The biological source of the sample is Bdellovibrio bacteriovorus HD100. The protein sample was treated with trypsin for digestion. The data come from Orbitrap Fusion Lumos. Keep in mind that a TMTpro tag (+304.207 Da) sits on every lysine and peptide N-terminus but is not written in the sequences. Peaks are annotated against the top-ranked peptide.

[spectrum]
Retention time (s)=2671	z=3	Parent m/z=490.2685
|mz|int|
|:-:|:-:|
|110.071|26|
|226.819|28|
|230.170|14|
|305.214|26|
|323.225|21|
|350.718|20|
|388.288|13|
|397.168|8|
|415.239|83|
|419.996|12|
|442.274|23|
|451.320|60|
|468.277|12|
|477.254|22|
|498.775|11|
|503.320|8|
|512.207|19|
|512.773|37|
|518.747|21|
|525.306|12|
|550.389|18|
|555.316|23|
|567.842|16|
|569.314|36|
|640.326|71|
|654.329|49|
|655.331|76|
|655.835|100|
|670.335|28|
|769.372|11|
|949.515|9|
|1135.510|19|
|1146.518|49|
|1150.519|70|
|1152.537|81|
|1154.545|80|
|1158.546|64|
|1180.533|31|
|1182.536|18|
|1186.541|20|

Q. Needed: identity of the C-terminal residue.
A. K (lysine).

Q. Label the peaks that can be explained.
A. {"305.214": "tag ion", "415.239": "y5^2+", "451.320": "y1", "468.277": "b1", "640.326": "b3"}

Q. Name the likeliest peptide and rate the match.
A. YGDTGYGK (95%)

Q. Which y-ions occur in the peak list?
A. y1 and y5.

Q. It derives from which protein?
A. Type II secretion system protein GspD (AZI87_13575, A0A161QFM8), residues 487 to 494 (other genes whose proteins hold it: 1).

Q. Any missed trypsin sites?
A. No missed cleavages.